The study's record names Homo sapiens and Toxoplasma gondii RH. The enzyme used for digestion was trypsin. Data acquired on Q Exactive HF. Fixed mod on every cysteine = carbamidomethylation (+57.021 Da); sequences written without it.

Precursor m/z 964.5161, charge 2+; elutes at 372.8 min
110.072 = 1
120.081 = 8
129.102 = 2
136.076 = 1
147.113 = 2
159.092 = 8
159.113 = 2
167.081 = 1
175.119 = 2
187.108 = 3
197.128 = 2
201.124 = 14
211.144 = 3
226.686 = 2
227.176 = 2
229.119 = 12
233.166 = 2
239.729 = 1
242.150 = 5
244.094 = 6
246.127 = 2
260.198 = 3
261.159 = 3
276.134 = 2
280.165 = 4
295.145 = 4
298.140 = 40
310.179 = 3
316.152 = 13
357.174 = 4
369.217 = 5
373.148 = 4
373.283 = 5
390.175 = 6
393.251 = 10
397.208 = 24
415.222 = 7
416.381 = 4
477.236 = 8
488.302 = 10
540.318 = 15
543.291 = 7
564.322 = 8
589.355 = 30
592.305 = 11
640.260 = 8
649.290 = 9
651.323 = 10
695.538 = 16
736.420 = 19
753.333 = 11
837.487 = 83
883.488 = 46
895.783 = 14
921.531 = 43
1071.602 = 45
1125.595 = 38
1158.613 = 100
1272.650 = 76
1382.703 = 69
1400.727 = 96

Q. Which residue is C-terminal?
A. Lysine, K.

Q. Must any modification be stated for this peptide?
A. Nope.

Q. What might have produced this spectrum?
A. DISVLQFNQFFTDILK, 0.99

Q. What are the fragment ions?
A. 120.081 = imm. F, 129.102 = y1-H2O, 147.113 = y1, 159.113 = internal-SV-CO, 187.108 = internal-SV, 201.124 = a2, 227.176 = internal-IL, 229.119 = b2, 242.150 = internal-LQ, 260.198 = y2, 276.134 = internal-QF, 295.145 = internal-FF, 298.140 = b3-H2O, 316.152 = b3, 373.283 = y3, 390.175 = internal-QFN, 397.208 = b4-H2O, 415.222 = b4, 477.236 = internal-FTDI, 488.302 = y4, 589.355 = y5, 736.420 = y6, 883.488 = y7, 1125.595 = y9, 1272.650 = y10, 1382.703 = y11-H2O, 1400.727 = y11

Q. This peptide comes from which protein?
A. Protein kinase domain-containing protein (TGRH88_021050, A0A7J6KF98, Toxoplasma gondii), residues 1040 to 1055.

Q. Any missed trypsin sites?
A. Missed sites: 0.